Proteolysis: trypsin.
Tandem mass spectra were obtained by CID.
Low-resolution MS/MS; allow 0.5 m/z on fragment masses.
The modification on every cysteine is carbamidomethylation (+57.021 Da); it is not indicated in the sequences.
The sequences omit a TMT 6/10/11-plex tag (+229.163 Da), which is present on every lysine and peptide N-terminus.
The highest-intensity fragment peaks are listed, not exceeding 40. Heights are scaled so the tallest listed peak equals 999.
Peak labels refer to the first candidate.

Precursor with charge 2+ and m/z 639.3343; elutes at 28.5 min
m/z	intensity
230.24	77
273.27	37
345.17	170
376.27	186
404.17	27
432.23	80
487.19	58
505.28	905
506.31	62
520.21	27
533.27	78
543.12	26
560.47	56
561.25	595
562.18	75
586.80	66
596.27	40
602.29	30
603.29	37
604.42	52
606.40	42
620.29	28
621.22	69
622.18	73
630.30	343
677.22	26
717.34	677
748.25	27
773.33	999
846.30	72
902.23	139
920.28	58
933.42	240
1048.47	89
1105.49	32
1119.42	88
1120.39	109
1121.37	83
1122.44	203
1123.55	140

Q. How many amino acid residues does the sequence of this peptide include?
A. Peptide length = 7 residues.

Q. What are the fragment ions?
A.
376.27  y1 +K
505.28  y2 +E
620.29  y3 +D
717.34  y4 +P
846.30  y5 +E
933.42  y6 +S
345.17  b1 +D
432.23  b2 +S
561.25  b3 +E
773.33  b5 +PD
902.23  b6 +E
487.19  y2-H2O
602.29  y3-H2O
603.29  y3-NH3
543.12  b3-H2O
404.17  a2
533.27  a3
630.30  parent-H2O 2+
506.31  y2 isotope
562.18  b3 isotope

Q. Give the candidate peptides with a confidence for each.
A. DSEPDEK (99%)

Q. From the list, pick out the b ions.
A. b1, b2, b3, b5 and b6.

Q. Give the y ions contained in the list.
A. y1, y2, y3, y4, y5 and y6.

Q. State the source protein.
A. Zinc finger protein 638 (Znf638, Q61464), residues 1874 to 1880; it is shared, with other genes numbering 1.

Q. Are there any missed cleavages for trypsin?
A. No missed cleavages.